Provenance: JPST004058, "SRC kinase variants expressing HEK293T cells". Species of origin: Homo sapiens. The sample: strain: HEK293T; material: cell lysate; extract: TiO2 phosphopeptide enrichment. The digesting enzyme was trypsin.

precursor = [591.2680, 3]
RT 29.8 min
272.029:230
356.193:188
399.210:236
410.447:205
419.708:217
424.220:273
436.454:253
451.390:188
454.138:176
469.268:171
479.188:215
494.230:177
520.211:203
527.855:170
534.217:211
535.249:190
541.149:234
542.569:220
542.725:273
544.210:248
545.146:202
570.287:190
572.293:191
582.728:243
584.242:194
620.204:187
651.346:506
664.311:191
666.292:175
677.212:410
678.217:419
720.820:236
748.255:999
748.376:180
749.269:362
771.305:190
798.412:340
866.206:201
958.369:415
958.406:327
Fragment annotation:
  356.193 internal QQV
  424.220 b4-H2O
  479.188 y8-H2O²⁺
  570.287 b5
  651.346 b6-H2O
  677.212 y5
  720.820 y12-H2O²⁺
  748.255 y6
  958.369 y8-NH3
Possible identities: {"ELAQQVQQVADDY[Phospho]GK": "uncertain"}
Precursor neutral mass: 1770.782 Da